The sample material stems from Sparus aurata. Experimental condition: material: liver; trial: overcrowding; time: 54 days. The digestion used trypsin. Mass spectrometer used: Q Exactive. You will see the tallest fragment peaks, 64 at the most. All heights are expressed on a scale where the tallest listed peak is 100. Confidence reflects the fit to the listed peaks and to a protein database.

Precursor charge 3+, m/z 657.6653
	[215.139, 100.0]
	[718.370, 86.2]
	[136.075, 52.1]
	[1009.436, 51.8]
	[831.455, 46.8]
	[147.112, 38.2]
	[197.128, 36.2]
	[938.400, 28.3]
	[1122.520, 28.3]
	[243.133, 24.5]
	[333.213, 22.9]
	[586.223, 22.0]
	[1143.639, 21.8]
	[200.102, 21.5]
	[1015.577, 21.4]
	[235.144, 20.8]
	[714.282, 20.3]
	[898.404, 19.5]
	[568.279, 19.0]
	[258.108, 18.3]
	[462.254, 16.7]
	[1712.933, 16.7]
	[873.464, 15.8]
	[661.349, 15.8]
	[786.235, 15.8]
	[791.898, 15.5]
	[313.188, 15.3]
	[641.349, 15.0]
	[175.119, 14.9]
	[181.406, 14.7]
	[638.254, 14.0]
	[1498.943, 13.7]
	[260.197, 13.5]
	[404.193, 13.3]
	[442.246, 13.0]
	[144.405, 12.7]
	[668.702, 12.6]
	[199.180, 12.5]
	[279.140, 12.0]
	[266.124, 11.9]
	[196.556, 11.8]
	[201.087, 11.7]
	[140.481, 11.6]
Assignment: ELFDDAHQAILGAQESVK
Posterior probability: 99%
Modifications: none | Chemical formula: C86H135N23O30 | Calculated mass: 1969.9745 Da | Precursor error: -0.2 ppm | Matched intensity: 56% | Bonds covered: 9 of 17 | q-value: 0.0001 | From protein: glutathione transferase (gstt1b, A0A671UWT7) | Protein's organism: Sparus aurata | Order not shown by the fragments: E1-L2, F3-H7, A9-I10, A13-Q14, S16-V17
Matched peaks: a2 (215.139), y7 (718.370), b9-18 (1009.436), y8 (831.455), y1 (147.112), b8-18 (938.400), b10-18 (1122.520), b2 (243.133), y3 (333.213), y11 (1143.639), int. QA (200.102), y10 (1015.577), int. QE (258.108), y4 (462.254), y6 (661.349), int. QAI (313.188), int. HQ (266.124)